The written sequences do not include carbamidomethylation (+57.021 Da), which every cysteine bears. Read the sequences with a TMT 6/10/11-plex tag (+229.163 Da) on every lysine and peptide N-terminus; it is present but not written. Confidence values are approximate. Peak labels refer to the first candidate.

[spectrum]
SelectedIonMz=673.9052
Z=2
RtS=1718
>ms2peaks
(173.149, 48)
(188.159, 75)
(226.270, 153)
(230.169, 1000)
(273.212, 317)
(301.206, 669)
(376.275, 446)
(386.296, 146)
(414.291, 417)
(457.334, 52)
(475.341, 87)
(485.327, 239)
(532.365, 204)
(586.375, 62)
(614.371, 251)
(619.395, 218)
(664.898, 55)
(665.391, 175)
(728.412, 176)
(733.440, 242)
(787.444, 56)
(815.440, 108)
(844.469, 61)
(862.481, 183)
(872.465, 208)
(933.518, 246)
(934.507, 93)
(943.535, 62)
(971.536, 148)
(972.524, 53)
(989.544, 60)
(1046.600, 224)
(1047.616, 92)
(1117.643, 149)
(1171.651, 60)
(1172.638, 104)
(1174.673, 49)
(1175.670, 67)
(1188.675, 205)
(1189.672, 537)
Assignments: 376.275 [y1 +K], 475.341 [y2 +V], 532.365 [y3 +G], 619.395 [y4 +S], 733.440 [y5 +N], 862.481 [y6 +E], 933.518 [y7 +A], 1046.600 [y8 +L], 301.206 [b1 +A], 414.291 [b2 +L], 485.327 [b3 +A], 614.371 [b4 +E], 728.412 [b5 +N], 815.440 [b6 +S], 872.465 [b7 +G], 971.536 [b8 +V], 844.469 [y6-H2O], 273.212 [a1], 386.296 [a2], 457.334 [a3], 586.375 [a4], 787.444 [a6], 943.535 [a8], 664.898 [p-H2O++], 665.391 [p-NH3++], 230.169 [whole tag]
Rank 1: ALAENSGVK [99%]
Modifications: only the fixed ones | Precursor error: -0.9 ppm | Protein: T-complex protein 1 subunit theta (CCT8, P50990) | Position in protein: 451-459 | Neutral mass: 1345.796 Da | Order not shown by the fragments: none

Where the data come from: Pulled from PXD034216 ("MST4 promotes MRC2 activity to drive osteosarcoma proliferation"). In terms of species, the sample is from Homo sapiens. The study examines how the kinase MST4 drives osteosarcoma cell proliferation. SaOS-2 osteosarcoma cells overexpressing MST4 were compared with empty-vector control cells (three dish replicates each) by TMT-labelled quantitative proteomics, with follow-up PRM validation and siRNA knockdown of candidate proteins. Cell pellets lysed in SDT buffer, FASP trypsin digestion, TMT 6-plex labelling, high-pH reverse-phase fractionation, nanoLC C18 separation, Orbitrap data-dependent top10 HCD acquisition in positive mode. Conditions of this sample: strain: SaOS-2; material: osteosarcoma cells; tmt mix: MST4 overexpression and empty vector control, three replicates each. Enzyme used for proteolysis: trypsin. MS instrument: Orbitrap Fusion | fragmentation: HCD.